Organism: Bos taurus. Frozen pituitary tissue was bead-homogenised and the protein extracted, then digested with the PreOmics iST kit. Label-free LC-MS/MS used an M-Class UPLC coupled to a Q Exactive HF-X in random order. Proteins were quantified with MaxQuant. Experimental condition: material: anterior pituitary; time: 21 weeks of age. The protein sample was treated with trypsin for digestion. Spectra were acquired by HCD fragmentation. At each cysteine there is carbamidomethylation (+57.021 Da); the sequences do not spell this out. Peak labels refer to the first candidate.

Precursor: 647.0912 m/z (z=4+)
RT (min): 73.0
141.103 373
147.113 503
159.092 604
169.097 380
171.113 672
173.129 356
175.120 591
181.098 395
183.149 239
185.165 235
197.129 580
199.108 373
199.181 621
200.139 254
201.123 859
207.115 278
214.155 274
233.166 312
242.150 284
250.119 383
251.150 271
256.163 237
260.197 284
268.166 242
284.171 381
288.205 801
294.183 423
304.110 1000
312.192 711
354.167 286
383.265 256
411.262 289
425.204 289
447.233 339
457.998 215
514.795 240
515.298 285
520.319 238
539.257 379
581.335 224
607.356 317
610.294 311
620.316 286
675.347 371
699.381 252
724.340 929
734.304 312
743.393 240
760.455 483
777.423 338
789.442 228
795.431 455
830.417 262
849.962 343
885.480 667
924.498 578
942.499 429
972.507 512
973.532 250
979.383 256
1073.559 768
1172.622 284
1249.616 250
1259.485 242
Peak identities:
y1+ +K: 147.113
y2+ +H: 284.171
y3+ +Y: 447.233
y5+ +EV: 675.347
y7+ +PL: 885.480
y8+ +S: 972.507
y9+ +T: 1073.559
y10+ +V: 1172.622
b6+: 607.356
b8+ +TS: 795.431
b9+ +F: 942.499
b8-H2O+: 777.423
b9-H2O+: 924.498
a2+: 199.181
int PTL: 312.192
Leading candidate: ILSHGVTSFCPTLVTSPLEVYHK, very high, 99%
Chemical formula: C118H185N29O34S
Error: -0.1 ppm
Intensity explained: 29%
Protein: N-acetylglucosamine-6-phosphate deacetylase (AMDHD2, A7MBC0)
Location: 98-120
Species: Bos taurus